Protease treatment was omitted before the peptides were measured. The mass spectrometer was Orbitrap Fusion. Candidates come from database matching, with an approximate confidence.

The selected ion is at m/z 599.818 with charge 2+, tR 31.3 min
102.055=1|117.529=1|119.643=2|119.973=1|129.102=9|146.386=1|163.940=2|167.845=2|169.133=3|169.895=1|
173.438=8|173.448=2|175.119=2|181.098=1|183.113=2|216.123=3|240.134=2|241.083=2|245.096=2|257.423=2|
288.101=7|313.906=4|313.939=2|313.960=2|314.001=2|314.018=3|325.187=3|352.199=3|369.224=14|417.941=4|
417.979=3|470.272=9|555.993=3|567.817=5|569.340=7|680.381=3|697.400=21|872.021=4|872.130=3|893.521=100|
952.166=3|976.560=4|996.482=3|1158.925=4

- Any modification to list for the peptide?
  Yes. Modification(s): oxidation on M3.

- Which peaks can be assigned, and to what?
  y1 = 175.119; int(M(+15.99)P) = 245.096; b3-H2O = 288.101; int(PVQ) = 325.187; y3-NH3 = 352.199; y3 = 369.224; y4 = 470.272; precursor-CH4SO++ = 567.817; y5 = 569.340; y6 = 697.400; y8 = 893.521; y9-CH4SO = 976.560

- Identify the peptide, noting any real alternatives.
    GTM(+15.99)PVQVTPPR	secure, 99%

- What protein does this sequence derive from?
  Nuclear receptor coactivator 1 (NCOA1, Q15788), residues 1019 to 1029.